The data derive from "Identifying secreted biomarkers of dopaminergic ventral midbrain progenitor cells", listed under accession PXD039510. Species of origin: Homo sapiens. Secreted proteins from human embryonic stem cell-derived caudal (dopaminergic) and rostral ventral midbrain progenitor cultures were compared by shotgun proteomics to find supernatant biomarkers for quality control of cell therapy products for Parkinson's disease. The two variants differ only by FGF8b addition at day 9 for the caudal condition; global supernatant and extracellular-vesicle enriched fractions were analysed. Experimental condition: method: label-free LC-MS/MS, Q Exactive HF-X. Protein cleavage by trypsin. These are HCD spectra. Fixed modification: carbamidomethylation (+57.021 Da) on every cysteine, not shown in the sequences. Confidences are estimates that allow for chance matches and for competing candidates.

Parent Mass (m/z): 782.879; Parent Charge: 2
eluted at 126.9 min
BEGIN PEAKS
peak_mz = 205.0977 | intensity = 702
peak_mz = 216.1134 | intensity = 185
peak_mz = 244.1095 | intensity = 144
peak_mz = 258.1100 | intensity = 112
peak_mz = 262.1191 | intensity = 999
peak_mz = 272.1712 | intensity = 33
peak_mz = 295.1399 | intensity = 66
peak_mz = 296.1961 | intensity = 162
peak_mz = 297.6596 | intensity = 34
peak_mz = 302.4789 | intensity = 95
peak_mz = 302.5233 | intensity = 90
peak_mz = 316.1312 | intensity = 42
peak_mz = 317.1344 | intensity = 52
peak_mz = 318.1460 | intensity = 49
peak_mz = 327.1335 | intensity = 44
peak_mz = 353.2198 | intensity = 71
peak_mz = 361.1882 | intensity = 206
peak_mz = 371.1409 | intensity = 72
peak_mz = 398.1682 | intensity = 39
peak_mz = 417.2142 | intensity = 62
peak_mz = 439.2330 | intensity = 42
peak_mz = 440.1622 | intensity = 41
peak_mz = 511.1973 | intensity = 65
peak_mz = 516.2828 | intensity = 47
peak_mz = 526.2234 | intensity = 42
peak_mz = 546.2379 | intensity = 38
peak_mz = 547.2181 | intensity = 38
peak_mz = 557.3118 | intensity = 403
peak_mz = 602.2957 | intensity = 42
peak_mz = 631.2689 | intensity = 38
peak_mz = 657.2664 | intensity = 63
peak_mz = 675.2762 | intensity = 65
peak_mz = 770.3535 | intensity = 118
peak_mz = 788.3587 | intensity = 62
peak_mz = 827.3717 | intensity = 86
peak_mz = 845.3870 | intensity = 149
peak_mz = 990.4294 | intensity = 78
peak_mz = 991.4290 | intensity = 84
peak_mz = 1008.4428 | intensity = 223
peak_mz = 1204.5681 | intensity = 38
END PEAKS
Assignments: {"205.0977": "y1", "262.1191": "y2", "361.1882": "y3", "557.3118": "y5", "258.1100": "b3", "547.2181": "b6", "675.2762": "b7", "788.3587": "b8", "845.3870": "b9", "1008.4428": "b10", "1204.5681": "b12", "244.1095": "y2-H2O", "371.1409": "b4-H2O", "657.2664": "b7-H2O", "770.3535": "b8-H2O", "827.3717": "b9-H2O", "990.4294": "b10-H2O", "991.4290": "b10-NH3", "296.1961": "int(PVV)", "318.1460": "int(GYP)", "353.2198": "int(PVVG)", "417.2142": "int(GYPV)"}
Possible identities:
- EGAMSAQLGYPVVGW (0.99)
Calculated monoisotopic mass: 1563.7392 Da
Intensity explained: 79%
Bonds covered: 9 of 14
Source protein: Dystroglycan 1 (DAG1, Q14118)
Organism: Homo sapiens
Peptide ends: one end was not made by the enzyme
Stretches of unproven order: E1-A3, M4-A6, P11-V12